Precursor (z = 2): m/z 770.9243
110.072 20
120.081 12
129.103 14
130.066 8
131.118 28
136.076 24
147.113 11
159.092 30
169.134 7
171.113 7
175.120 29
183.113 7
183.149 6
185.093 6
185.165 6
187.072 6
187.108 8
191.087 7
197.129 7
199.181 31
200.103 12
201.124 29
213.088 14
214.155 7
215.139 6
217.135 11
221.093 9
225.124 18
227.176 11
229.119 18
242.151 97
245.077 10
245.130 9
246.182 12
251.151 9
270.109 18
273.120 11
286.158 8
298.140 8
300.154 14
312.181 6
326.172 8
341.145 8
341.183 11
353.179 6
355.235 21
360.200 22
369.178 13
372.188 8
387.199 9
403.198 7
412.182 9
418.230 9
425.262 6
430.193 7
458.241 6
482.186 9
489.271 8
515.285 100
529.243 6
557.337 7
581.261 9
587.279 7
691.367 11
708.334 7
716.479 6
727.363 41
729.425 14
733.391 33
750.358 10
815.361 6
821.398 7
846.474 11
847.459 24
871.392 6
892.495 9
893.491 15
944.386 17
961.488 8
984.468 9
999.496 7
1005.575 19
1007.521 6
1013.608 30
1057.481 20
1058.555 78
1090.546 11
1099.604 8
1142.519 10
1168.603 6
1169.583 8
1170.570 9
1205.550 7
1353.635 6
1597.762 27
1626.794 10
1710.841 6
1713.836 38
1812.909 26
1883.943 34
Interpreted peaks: b2 at 242.151, y10 at 1058.555, y7 at 733.391, b3 at 355.235, b2-NH3 at 225.124, y1-H2O at 129.103, imm. F at 120.081, y8 at 846.474, y1 at 147.113, y4 at 418.230, int. QPD at 341.145, int. PDL at 326.172, y5 at 489.271, y11-NH3 at 1169.583, a2 at 214.155, y11-H2O at 1168.603, int. PFAAA at 458.241
Peptide matches: {"LQLQPDLPFAAAEK": 0.99}
Mods: none
Molecular formula: C71H113N17O21
Matched intensity: 24%
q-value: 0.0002
Protein match: Maltooligosyl trehalose synthase (treY, A0ABY3YY05)
Protein positions: 15-28
Protein's organism: Streptomyces rimosus
Order taken from the database: L1-Q2, P5-D6, P8-F9, A11-E13

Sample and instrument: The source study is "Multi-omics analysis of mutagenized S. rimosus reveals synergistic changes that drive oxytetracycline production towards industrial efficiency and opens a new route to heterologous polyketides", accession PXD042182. Sample source (organism): Streptomyces rimosus subsp. rimosus. Sample conditions: material: cells. Proteins were proteolysed with trypsin. Data were collected on Q Exactive HF. The peak lists were processed by MaxQuant, which moves fragments of known charge to their 1+ m/z.